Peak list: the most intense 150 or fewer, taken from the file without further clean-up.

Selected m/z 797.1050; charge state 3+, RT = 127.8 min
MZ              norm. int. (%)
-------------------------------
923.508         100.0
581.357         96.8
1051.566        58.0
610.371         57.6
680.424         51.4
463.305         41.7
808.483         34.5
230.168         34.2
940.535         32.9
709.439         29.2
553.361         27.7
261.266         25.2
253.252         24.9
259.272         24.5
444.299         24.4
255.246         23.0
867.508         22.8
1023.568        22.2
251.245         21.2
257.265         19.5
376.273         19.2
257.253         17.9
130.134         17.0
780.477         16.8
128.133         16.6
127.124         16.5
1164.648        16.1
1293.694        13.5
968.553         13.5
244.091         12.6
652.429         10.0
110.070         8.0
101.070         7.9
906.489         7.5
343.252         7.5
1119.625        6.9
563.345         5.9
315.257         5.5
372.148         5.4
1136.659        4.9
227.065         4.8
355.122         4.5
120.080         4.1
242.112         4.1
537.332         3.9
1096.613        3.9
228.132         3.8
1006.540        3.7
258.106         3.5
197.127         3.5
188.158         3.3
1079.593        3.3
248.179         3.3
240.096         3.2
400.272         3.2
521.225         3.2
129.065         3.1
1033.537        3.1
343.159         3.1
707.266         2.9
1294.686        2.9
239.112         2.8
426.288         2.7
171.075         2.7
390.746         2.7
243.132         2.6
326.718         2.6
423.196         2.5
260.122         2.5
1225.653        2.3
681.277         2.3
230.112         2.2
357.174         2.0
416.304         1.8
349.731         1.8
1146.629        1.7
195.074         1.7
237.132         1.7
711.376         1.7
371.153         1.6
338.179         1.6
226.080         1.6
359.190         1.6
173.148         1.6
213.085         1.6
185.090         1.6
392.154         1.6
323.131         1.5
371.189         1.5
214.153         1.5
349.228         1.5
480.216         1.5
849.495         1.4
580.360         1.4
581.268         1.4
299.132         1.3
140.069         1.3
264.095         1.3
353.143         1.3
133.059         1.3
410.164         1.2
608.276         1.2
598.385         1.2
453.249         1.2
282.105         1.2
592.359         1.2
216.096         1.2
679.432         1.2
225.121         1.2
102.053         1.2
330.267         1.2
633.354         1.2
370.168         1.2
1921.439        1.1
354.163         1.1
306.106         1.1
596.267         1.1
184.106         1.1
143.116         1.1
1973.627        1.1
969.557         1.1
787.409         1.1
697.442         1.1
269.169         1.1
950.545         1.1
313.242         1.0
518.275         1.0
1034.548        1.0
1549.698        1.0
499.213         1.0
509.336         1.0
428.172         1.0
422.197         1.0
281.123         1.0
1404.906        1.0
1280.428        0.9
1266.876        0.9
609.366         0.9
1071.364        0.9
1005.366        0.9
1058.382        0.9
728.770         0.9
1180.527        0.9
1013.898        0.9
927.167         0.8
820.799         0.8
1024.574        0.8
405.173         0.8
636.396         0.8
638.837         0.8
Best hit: [+229.1629]-LTHVQDQLEQTSAVFSK[+229.1629] (almost certain, 99%)
Modifications: a TMT 6/10/11-plex tag on the N-terminus and a TMT 6/10/11-plex tag on K17 | Theoretical neutral mass: 2388.3055 Da | Precursor mass error: -5.1 ppm | Intensity explained: 73% | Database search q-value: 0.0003 | Protein match: Vitellogenin (MGAL_10B083961, A0A8B6F3S5) | Protein positions: 538-554 | Species: Mytilus galloprovincialis
Labelled peaks:
101.070,Q immonium
102.053,E immonium
110.070,H immonium
120.080,F immonium
127.124,tag reporter
128.133,tag reporter
130.134,tag reporter
216.096,int QD-CO
225.121,int LE-H2O
228.132,int VQ
230.112,int QT
230.168,intact tag
237.132,int HV
239.112,int TH
240.096,int EQ-H2O
242.112,int TSA-H2O
243.132,int LE
244.091,int QD
258.106,int EQ
260.122,int TSA
315.257,a1
338.179,int THV
343.159,int VQD
343.252,b1
357.174,int DQL
359.190,int TSAV
371.189,int QLE
372.148,int QDQ
376.273,y1
390.746,y5^2
416.304,a2
426.288,b2-H2O
444.299,b2
453.249,b6-H2O^2
463.305,y2
480.216,int HVQD
553.361,a3
563.345,b3-H2O
581.357,b3
592.359,y3-H2O
610.371,y3
638.837,b9-NH3^2
652.429,a4
680.424,b4
709.439,y4
711.376,b10^2
780.477,y5
808.483,b5
849.495,y6-H2O
867.508,y6
906.489,b6-NH3
923.508,b6
950.545,y7-H2O
968.553,y7
969.557,y7 M+1
1023.568,a7
1024.574,a7 M+1
1051.566,b7
1079.593,y8-NH3
1096.613,y8
1136.659,a8
1146.629,b8-H2O
1164.648,b8
1225.653,y9
1293.694,b9

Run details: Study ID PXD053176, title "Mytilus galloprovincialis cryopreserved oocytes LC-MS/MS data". This one is from Mytilus galloprovincialis. Sample conditions: material: oocytes; multiplexed conditions: seawater control, DMSO 1.5 M, ethylene glycol 1.5 M, each cryoprotectant with flash freezing or monitored slow freezing; fraction: 7. The digesting enzyme was trypsin. Source instrument: LTQ Orbitrap Elite.